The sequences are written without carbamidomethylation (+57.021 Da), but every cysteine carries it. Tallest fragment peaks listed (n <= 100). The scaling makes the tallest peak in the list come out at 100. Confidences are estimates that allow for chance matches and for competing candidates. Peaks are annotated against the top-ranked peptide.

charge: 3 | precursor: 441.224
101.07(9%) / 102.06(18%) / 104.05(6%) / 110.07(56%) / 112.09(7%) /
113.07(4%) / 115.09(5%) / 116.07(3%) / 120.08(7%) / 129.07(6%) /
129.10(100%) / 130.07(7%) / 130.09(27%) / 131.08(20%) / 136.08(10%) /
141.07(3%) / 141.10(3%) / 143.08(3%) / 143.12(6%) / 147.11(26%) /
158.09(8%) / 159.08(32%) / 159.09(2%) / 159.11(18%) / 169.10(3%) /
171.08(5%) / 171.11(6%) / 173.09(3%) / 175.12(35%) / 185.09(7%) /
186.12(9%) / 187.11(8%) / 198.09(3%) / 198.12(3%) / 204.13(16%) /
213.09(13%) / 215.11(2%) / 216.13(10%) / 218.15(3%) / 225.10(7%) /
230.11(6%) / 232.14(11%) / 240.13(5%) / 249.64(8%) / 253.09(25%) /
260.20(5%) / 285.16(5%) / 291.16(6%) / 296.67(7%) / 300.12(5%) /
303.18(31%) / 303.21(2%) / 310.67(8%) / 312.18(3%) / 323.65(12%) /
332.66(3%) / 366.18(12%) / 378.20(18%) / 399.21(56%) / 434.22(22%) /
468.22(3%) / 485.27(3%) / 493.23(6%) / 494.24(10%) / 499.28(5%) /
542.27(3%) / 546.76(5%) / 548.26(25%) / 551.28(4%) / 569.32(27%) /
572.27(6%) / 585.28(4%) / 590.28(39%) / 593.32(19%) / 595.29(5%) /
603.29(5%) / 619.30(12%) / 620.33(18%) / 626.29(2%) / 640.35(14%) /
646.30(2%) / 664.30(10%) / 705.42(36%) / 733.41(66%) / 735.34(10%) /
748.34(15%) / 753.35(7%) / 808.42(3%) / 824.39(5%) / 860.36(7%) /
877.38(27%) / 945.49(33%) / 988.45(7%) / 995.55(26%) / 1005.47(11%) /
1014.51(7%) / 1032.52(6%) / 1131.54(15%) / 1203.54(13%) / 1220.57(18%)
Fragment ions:
175.12	y1 +R
312.18	y2 +H
399.21	y3 +S
249.64	y4++ +V
569.32	y5 +A
285.16	y5++
640.35	y6 +A
253.09	b2 +DH
366.18	b3 +I
494.24	b4 +Q
595.29	b5 +T
753.35	b7 +SA
824.39	b8 +A
158.09	y1-NH3
664.30	b6-H2O
332.66	b6-H2O++
735.34	b7-H2O
225.10	a2
230.11	internal-SAA
101.07	Q immonium
110.07	H immonium
112.09	R-NH3 immonium
Likeliest peptide: DHIQTSAAVSHR
Assignment confidence: secure, 99%
Other candidates: none found
Calculated monoisotopic mass: 1320.6535 Da
Matched intensity: 25%
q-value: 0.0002
Organism: Trypanosoma brucei

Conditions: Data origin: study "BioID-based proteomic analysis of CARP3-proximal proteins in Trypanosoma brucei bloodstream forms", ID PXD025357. The sample was sourced from Trypanosoma brucei. The study asks which proteins lie close to the flagellar tip protein CARP3, which is needed for social motility and tsetse fly salivary gland colonization in Trypanosoma brucei. Conditions of this sample: material: cells; time: bloodstream form. Digestion was done with trypsin. MS instrument: Q Exactive. Charge deconvolution was applied to those fragments whose charge was readable.